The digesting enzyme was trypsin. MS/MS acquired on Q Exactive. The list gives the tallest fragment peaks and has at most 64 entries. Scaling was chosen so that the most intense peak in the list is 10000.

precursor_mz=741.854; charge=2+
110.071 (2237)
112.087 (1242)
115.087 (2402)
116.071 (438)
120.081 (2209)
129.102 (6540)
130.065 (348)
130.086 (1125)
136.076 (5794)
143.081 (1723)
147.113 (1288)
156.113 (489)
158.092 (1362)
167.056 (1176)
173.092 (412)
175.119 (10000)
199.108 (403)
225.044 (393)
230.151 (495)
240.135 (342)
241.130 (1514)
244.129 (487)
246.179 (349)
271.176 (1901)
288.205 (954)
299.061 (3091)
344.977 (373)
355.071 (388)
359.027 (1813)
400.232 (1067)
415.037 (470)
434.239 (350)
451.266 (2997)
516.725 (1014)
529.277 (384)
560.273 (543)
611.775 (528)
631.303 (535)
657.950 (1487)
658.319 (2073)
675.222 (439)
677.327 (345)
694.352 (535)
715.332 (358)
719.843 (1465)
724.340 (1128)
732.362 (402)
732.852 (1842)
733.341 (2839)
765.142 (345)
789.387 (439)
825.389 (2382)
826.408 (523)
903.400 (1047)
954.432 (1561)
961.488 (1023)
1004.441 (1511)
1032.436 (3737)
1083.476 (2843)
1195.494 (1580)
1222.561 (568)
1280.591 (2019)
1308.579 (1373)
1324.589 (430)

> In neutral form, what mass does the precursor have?
It is 1481.693 Da, since (m/z − 1.00728) × 2 gives that value.

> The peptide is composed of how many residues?
12 amino acid residues.

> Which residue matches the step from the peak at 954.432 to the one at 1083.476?
Difference 129.044, in line with glutamate (E) (residue mass 129.043).

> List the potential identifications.
- AATREEMNEYLR (confident, 99%)

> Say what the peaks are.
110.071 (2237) [unassigned]
112.087 (1242) [immonium R-17]
115.087 (2402) [a2]
116.071 (438) [unassigned]
120.081 (2209) [unassigned]
129.102 (6540) [unassigned]
130.065 (348) [unassigned]
130.086 (1125) [unassigned]
136.076 (5794) [immonium Y]
143.081 (1723) [b2]
147.113 (1288) [unassigned]
156.113 (489) [unassigned]
158.092 (1362) [y1-17]
167.056 (1176) [unassigned]
173.092 (412) [AT internal]
175.119 (10000) [y1]
199.108 (403) [unassigned]
225.044 (393) [unassigned]
230.151 (495) [unassigned]
240.135 (342) [unassigned]
241.130 (1514) [unassigned]
244.129 (487) [b3]
246.179 (349) [unassigned]
271.176 (1901) [y2-17]
288.205 (954) [y2]
299.061 (3091) [unassigned]
344.977 (373) [unassigned]
355.071 (388) [unassigned]
359.027 (1813) [unassigned]
400.232 (1067) [b4]
415.037 (470) [unassigned]
434.239 (350) [y3-17]
451.266 (2997) [y3]
516.725 (1014) [b9^2]
529.277 (384) [b5]
560.273 (543) [unassigned]
611.775 (528) [y9-17^2]
631.303 (535) [unassigned]
657.950 (1487) [unassigned]
658.319 (2073) [b6]
675.222 (439) [unassigned]
677.327 (345) [y5-17]
694.352 (535) [y5]
715.332 (358) [unassigned]
719.843 (1465) [unassigned]
724.340 (1128) [unassigned]
732.362 (402) [unassigned]
732.852 (1842) [parent-18^2]
733.341 (2839) [parent-17^2]
765.142 (345) [unassigned]
789.387 (439) [unassigned]
825.389 (2382) [y6]
826.408 (523) [unassigned]
903.400 (1047) [b8]
954.432 (1561) [y7]
961.488 (1023) [unassigned]
1004.441 (1511) [a9]
1032.436 (3737) [b9]
1083.476 (2843) [y8]
1195.494 (1580) [b10]
1222.561 (568) [y9-17]
1280.591 (2019) [a11]
1308.579 (1373) [b11]
1324.589 (430) [unassigned]

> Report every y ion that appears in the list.
y1, y2, y3, y5, y6, y7 and y8.